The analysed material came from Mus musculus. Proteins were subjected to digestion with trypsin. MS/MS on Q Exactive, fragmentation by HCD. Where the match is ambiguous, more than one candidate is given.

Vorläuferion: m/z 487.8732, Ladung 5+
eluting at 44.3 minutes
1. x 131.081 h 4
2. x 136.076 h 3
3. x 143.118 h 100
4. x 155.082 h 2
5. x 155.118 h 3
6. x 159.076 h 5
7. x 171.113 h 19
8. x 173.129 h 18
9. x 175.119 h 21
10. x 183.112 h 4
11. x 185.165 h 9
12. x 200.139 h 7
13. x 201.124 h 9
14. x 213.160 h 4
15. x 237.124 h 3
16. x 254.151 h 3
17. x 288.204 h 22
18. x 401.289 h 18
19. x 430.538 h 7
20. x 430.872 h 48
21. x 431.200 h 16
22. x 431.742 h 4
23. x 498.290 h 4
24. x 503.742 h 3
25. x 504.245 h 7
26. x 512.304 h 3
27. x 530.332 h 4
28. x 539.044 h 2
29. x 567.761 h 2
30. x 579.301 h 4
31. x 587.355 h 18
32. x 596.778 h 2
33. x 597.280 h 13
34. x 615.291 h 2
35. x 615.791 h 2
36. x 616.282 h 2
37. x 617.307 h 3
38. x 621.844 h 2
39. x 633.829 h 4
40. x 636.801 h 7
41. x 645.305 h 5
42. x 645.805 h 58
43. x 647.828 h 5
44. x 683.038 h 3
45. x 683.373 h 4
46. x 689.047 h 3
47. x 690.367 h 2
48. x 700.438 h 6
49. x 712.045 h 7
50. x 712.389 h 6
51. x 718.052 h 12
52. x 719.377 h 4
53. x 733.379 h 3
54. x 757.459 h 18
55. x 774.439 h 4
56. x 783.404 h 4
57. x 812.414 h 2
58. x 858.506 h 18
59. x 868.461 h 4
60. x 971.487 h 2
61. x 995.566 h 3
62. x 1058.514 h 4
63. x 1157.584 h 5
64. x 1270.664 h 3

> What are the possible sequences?
AVLSAEKLRDEEVHTGLGELLR (firm)

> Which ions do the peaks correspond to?
131.08 internal SA-CO; 143.12 a2; 159.08 internal SA; 171.11 b2; 173.13 internal LS-CO; 175.12 y1; 183.11 internal LS-H2O; 185.17 internal VL-CO; 201.12 internal LS; 213.16 internal VL; 288.20 y2; 401.29 y3; 498.29 y9 2+; 530.33 y4; 579.30 b16 3+; 587.36 y5; 689.05 y18 3+; 700.44 y6; 718.05 y19 3+; 757.46 y7; 858.51 y8; 868.46 b16 2+; 995.57 y9